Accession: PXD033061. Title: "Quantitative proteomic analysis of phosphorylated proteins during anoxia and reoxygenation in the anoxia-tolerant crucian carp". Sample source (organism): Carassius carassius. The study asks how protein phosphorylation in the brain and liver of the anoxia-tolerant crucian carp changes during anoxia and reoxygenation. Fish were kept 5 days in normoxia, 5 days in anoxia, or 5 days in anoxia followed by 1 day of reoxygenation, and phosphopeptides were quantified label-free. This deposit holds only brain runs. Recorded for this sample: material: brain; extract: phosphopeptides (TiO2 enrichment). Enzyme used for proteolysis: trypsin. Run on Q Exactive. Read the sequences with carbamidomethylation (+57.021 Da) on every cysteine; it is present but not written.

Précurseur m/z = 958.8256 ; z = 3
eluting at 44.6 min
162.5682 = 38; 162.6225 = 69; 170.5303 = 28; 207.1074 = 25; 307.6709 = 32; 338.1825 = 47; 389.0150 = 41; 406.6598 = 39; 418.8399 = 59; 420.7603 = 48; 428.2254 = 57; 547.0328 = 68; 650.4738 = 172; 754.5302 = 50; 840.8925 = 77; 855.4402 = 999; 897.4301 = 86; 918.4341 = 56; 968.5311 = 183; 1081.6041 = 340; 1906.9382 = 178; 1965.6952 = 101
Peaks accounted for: b3 at 338.18; y7^2 at 428.23; b15^2 at 840.89; y7 at 855.44; b16^2 at 897.43; y8 at 968.53; y9 at 1081.60; b17 at 1906.94
Peptide call: LSHPIKNTNDANSCQIIIPQNQVNR (0.60)
Observed mass: 2873.455 Da